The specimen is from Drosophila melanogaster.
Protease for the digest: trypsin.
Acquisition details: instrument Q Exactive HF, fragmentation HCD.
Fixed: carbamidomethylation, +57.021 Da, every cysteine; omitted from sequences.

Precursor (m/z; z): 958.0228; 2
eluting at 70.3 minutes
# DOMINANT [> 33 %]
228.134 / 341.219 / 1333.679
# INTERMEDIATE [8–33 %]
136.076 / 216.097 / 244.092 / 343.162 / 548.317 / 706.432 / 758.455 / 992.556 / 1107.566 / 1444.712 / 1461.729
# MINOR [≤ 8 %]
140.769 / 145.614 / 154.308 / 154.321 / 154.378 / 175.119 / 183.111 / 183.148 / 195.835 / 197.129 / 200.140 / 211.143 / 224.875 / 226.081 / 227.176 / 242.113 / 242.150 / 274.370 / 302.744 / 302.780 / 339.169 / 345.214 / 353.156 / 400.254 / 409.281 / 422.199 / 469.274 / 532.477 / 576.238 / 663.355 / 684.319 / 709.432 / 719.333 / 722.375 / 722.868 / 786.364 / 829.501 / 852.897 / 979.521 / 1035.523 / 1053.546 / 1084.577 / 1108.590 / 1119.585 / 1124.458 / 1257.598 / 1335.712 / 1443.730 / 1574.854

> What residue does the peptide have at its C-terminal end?
The residue is arginine (R).

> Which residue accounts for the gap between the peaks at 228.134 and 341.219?
They sit 113.085 apart, and that matches leucine or isoleucine (L/I) (residue mass 113.084).

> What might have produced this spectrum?
LNLIQPEDYAPIPIYR
How sure: 0.99
Alternatives: none

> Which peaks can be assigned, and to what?
136.076 imm(Y)
175.119 y1
183.148 internal PI-28
200.140 a2
211.143 internal PI
227.176 internal LI
228.134 b2
242.150 internal IQ
341.219 b3
469.274 internal NLIQ
548.317 y4
758.455 y6
829.501 y7
992.556 y8
1333.679 y11
1443.730 y12-18
1444.712 y12-17
1461.729 y12

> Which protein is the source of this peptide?
2-oxoisovalerate dehydrogenase subunit alpha (Bckdha, Q9VHB8), residues 57 to 72.

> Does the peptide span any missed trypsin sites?
Count: 0.